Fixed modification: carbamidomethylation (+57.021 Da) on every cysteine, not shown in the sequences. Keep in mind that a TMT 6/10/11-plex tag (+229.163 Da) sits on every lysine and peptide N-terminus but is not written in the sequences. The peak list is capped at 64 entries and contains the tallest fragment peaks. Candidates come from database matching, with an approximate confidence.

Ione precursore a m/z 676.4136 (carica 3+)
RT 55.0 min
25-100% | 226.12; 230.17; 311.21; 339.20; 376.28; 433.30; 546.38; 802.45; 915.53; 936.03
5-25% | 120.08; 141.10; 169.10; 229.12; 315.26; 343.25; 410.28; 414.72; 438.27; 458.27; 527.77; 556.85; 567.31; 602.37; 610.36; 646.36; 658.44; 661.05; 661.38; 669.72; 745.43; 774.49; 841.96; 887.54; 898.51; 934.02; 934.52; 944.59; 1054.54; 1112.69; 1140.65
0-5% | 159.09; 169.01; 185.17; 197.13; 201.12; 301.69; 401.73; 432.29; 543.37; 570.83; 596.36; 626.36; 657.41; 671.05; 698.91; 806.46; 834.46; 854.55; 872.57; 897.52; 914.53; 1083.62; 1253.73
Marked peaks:
376.28	y1
433.30	y2
546.38	y3
774.49	y5
944.59	y7
1112.69	y9
556.85	y9^2
343.25	b1
646.36	b4
745.43	b5
802.45	b6
915.53	b7
1083.62	b9
1140.65	b10
1253.73	b11
657.41	y4-H2O
897.52	b7-H2O
315.26	a1
887.54	a7
141.10	internal PA-CO
169.10	internal PA
201.12	internal VE-CO
226.12	internal PAG
229.12	internal VE
339.20	internal GIPA
438.27	internal PAGLV
567.31	internal PAGLVE
230.17	whole tag
Sequences that fit:
- LSTDVGIPAGLVELGK | 0.99
Modified residues: only the fixed ones
Formula: C86[13C]8H161N19[15N]2O27
Error: +5.4 ppm
Intensity explained: 70%
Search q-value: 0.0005
Neutral mass: 2026.219 Da

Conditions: The sample under study is from Oceanidesulfovibrio marinus. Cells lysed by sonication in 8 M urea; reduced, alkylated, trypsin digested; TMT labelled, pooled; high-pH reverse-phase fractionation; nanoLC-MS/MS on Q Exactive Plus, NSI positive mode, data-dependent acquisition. Recorded for this sample: run type: fraction series; strain: CS1; material: cells. Protein digestion was performed with trypsin. Spectra from Q Exactive Plus, fragmentation method HCD.